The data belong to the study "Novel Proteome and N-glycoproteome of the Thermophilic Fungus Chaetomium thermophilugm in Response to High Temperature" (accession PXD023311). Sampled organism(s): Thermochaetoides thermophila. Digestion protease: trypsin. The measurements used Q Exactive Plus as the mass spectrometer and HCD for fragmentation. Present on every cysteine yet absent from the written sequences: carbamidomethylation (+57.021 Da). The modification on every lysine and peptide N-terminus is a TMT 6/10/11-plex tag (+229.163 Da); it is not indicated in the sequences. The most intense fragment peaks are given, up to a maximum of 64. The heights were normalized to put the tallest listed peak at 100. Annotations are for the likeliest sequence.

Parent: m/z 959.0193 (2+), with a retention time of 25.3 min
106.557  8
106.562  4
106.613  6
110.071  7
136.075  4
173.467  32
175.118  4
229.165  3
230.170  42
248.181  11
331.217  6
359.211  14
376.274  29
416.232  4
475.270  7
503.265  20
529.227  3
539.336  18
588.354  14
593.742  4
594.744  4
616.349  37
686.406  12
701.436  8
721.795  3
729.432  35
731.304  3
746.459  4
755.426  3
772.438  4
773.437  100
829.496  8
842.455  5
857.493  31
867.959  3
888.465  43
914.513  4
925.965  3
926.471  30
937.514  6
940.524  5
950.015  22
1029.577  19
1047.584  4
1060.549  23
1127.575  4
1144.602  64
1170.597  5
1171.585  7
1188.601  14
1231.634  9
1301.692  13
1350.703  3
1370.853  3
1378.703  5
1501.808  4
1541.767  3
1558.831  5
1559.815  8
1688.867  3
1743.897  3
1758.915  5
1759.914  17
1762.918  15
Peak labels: 136.075 (imm. Y), 230.170 (cleaved tag), 331.217 (a1), 359.211 (b1), 376.274 (y1), 416.232 (b2), 475.270 (a3), 503.265 (b3), 539.336 (y2), 588.354 (a4), 616.349 (b4), 686.406 (y3), 701.436 (a5), 729.432 (b5), 755.426 (y4-H2O), 773.437 (y4), 829.496 (a6), 857.493 (b6), 888.465 (y5), 940.524 (b7-H2O), 950.015 (prec-H2O++), 1029.577 (b8), 1060.549 (y7), 1127.575 (b9-NH3), 1144.602 (b9), 1170.597 (y8-H2O), 1171.585 (y8-NH3), 1188.601 (y8), 1231.634 (b10), 1301.692 (y9), 1350.703 (a11), 1378.703 (b11), 1501.808 (y11), 1541.767 (b12), 1558.831 (y12)
Interpretation: EGSLLQTAN(+0.98)SFYK (99%)
PTMs: deamidation on N9
Elemental formula: C81[13C]8H139N17[15N]2O27
Precursor mass error: -2.9 ppm
Share of listed intensity explained: 76%
Bond coverage: 11 of 12
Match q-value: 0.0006
Measured neutral mass: 1916.024 Da
Order not fixed by the main ion series: T7-A8